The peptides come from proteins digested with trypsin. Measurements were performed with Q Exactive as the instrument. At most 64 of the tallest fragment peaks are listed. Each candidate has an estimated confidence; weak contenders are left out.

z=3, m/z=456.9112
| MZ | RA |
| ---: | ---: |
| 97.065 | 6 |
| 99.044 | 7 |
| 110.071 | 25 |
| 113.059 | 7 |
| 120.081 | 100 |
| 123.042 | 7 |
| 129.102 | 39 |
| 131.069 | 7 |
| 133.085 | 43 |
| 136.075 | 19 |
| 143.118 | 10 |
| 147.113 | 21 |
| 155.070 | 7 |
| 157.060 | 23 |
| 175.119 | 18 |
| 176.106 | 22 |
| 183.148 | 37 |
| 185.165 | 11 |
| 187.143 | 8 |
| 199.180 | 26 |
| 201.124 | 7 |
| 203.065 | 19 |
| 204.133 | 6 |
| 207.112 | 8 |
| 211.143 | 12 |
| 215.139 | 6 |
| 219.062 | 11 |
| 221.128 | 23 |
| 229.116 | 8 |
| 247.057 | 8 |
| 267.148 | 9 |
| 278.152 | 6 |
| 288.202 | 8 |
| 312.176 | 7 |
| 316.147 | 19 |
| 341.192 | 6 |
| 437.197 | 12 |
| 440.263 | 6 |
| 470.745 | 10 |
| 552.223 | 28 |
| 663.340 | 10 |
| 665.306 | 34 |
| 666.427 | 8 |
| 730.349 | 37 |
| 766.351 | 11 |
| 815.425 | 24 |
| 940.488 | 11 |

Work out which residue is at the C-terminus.
The residue is lysine (K).

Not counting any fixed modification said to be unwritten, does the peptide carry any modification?
No, none.

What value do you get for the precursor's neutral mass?
Neutral mass: 1367.712 Da; formula: (m/z − 1.00728) × 3.

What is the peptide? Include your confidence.
SDLLPISLHDMK
Conf.: secure

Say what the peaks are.
110.071 [immonium H], 129.102 [y1-H2O+], 131.069 [y2-NH3++], 147.113 [y1+], 203.065 [b2+], 278.152 [y2+], 316.147 [b3+], 470.745 [y8++], 730.349 [y6+], 940.488 [y8+]

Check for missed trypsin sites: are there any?
Missed sites: 0.

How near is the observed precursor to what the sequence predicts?
The expected m/z is 456.9112, making the error -0.1 ppm.

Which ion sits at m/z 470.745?
The identity of the m/z 470.745 peak is y8++: the last 8 residues (PISLHDMK), charge 2+.